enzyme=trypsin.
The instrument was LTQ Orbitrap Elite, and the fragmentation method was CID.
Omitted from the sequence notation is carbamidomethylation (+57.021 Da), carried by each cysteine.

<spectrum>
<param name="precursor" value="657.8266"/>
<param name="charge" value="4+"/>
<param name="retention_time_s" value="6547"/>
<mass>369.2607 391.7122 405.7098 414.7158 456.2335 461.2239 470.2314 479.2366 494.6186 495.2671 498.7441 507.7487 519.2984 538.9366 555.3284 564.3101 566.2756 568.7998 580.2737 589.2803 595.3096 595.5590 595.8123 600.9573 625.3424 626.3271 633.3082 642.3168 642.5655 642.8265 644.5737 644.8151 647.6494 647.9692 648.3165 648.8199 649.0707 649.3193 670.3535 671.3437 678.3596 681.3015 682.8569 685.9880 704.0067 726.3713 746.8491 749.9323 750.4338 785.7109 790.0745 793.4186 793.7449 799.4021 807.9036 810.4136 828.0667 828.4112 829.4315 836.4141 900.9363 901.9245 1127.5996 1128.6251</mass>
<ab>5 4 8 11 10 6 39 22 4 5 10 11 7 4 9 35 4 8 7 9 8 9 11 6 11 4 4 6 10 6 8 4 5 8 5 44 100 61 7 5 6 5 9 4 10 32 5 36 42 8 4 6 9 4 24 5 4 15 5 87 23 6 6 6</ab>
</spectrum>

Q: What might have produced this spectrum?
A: RVIGEDGTEGYSDLFRENAMLQK, 99%

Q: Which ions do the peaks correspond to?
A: 519.2984: y4 | 495.2671: y8++ | 568.7998: y9++ | 625.3424: y10++ | 682.8569: y11++ | 726.3713: y12++ | 807.9036: y13++ | 538.9366: y13+++ | 836.4141: y14++ | 900.9363: y15++ | 600.9573: y15+++ | 369.2607: b3 | 555.3284: b5 | 670.3535: b6 | 414.7158: b8++ | 479.2366: b9++ | 507.7487: b10++ | 589.2803: b11++ | 746.8491: b14++ | 704.0067: b19+++ | 828.0667: b22+++ | 810.4136: b8-H2O | 405.7098: b8-H2O++ | 470.2314: b9-H2O++ | 498.7441: b10-H2O++ | 580.2737: b11-H2O++ | 681.3015: b13-H2O++

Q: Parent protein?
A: Kinesin-like protein KIF21B (Kif21b, Q9QXL1), residues 408 to 430.

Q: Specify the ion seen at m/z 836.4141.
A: m/z 836.4141 is due to y14++, that is, the last 14 residues (GYSDLFRENAMLQK), charge 2+.

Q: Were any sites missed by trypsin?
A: It contains 2, located after R1 and R16.

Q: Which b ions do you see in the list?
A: b3, b5, b6, b8, b9, b10, b11, b14, b19 and b22.